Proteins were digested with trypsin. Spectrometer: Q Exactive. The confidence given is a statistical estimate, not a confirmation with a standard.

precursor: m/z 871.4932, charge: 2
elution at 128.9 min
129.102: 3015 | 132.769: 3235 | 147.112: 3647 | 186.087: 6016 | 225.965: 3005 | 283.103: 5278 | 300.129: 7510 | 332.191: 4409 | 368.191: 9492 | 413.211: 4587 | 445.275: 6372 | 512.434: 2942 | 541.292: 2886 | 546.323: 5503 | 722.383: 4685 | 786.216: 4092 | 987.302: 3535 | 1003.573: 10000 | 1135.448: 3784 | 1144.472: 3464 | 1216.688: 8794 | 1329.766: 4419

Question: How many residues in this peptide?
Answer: Its length is 17 residues.

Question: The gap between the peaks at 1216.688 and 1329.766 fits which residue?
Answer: The spacing comes out at 113.078. That corresponds to leucine or isoleucine (L/I), residue mass 113.084.

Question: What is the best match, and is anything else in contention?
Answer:
#1 QGNIINVSSLVATIGQK 99%

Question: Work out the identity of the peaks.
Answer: 129.10 [y_1-H2O+], 147.11 [y_1+], 186.09 [b_2+], 283.10 [b_3-NH3+], 300.13 [b_3+], 332.19 [y_3+], 413.21 [b_4+], 445.28 [y_4+], 546.32 [y_5+], 722.38 [b_7-NH3+], 1003.57 [y_10+], 1216.69 [y_12+], 1329.77 [y_13+]

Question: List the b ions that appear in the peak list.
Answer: b2, b3 and b4.